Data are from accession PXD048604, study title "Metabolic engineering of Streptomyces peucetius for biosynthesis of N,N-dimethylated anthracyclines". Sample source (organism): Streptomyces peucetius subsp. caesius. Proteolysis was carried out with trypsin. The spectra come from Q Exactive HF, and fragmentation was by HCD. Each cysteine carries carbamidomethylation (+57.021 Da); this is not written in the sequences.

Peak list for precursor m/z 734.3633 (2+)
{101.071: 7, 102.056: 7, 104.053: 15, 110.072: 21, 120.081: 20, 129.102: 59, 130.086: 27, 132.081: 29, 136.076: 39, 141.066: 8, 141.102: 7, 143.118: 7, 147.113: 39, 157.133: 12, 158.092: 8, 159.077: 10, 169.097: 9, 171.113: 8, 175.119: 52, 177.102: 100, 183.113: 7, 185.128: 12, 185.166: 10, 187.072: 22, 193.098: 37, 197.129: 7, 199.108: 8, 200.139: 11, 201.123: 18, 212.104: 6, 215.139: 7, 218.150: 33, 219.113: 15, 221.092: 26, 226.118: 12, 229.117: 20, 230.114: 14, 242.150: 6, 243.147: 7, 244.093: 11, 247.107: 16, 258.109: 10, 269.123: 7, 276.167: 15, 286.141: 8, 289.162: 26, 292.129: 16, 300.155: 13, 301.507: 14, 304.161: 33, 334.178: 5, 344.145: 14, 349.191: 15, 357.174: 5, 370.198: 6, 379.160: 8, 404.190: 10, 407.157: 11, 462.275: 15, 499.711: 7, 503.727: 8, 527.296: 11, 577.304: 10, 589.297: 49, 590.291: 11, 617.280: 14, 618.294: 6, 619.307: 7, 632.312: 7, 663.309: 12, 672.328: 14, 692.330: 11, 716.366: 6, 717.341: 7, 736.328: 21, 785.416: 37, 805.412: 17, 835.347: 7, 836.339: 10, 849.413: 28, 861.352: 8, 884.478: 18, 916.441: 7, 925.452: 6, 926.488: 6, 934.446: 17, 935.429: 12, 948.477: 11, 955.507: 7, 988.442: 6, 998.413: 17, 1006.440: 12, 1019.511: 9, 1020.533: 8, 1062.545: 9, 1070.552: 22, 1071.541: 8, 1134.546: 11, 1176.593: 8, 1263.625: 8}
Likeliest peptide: GYIDAVIM(+15.99)PSETR, near certain
Molecular formula: C63H102N16O22S
Monoisotopic mass: 1466.7075 Da
Error: +3.1 ppm
Explained intensity: 30%
Organism: Streptomyces peucetius
Neutral mass: 1466.712 Da
Assignments:
y1 175.119
y2 276.167
y5 589.297
y6 736.328
y7 849.413
y8 948.477
y9 1019.511
y10 1134.546
b2 221.092
b3 334.178
b6 619.307
y1-NH3 158.092
y6-CH4SO 672.328
y7-CH4SO 785.416
y8-CH4SO 884.478
y10-CH4SO 1070.552
a2 193.098
internal DAV 286.141
internal IDA 300.155
Imm-E 102.056
Imm-M 104.053
Imm-Y 136.076